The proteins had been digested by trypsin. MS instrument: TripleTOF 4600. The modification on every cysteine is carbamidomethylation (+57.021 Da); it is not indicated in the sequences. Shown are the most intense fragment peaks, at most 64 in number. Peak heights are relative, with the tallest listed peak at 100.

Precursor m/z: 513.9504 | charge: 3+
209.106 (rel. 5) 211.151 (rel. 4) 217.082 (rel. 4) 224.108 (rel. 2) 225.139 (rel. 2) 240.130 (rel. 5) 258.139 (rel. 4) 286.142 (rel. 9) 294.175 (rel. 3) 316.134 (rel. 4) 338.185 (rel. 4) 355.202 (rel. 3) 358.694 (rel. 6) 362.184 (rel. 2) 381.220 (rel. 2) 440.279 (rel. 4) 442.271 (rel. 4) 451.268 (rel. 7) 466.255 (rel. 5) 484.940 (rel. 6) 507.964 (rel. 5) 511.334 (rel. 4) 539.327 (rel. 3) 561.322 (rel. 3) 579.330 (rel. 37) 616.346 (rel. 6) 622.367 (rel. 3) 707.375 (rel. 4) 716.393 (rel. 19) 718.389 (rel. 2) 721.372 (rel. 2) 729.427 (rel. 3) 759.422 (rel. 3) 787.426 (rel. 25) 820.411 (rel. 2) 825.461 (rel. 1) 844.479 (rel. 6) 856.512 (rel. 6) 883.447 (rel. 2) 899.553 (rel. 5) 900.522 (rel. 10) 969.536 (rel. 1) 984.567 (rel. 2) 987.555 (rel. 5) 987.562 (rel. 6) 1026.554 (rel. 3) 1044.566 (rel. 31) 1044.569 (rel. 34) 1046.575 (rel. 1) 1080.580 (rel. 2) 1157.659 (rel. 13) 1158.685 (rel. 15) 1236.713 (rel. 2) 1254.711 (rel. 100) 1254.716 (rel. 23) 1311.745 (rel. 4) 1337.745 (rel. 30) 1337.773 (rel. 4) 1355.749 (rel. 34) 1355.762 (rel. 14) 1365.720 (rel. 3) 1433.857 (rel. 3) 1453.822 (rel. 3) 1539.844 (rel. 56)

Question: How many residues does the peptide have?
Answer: Length: 14 residues.

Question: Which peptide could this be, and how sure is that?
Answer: SPTPLGSLAHQIYR, probability 0.99

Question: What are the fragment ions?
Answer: y2 +YR = 338.185 | y3 +I = 451.268 | y4 +Q = 579.330 | y5 +H = 716.393 | y5++ = 358.694 | y6 +A = 787.426 | y7 +L = 900.522 | y8 +S = 987.555 | y9 +G = 1044.566 | y10 +L = 1157.659 | y11 +P = 1254.711 | y12 +T = 1355.749 | y13+++ +P = 484.940 | b3 +SPT = 286.142 | b13 = 1365.720 | y4-H2O = 561.322 | y8-H2O = 969.536 | y9-H2O = 1026.554 | y11-H2O = 1236.713 | y12-H2O = 1337.745 | y13-NH3++ = 718.389 | precursor = 1539.844 | AH internal = 209.106 | PLGS internal = 355.202 | PLGSLA internal = 539.327